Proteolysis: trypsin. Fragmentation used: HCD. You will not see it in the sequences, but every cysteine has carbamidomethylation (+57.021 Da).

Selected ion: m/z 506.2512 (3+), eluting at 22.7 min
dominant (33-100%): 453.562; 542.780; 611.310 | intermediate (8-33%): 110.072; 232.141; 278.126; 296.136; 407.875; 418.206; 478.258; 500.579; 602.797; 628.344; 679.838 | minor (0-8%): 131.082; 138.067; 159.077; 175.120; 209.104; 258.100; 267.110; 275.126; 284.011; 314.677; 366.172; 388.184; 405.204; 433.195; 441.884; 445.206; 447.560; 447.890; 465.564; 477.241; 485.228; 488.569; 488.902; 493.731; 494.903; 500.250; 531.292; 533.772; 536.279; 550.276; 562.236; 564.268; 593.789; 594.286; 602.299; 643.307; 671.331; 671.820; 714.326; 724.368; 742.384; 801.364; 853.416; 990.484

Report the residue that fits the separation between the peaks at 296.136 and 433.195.
They sit 137.059 apart, and that matches histidine (H) (residue mass 137.059).

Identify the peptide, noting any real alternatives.
  SAHHEGRNPLGEGR (99%)

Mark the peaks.
175.120 [y1], 232.141 [y2], 418.206 [y4], 531.292 [y5], 628.344 [y6], 314.677 [y6²⁺], 742.384 [y7], 478.258 [y9²⁺], 542.780 [y10²⁺], 611.310 [y11²⁺], 407.875 [y11³⁺], 679.838 [y12²⁺], 453.562 [y12³⁺], 477.241 [y13³⁺], 159.077 [b2], 296.136 [b3], 433.195 [b4], 562.236 [b5], 388.184 [b7²⁺], 445.206 [b8²⁺], 493.731 [b9²⁺], 550.276 [b10²⁺], 643.307 [b12²⁺], 671.820 [b13²⁺], 533.772 [y10-H2O²⁺], 602.299 [y11-H2O²⁺], 602.797 [y11-NH3²⁺], 671.331 [y12-NH3²⁺], 278.126 [b3-H2O], 131.082 [a2], 405.204 [a4], 500.250 [precursor-H2O³⁺], 500.579 [precursor-NH3³⁺], 209.104 [int AH], 267.110 [int HE], 275.126 [int HH], 110.072 [imm(H)]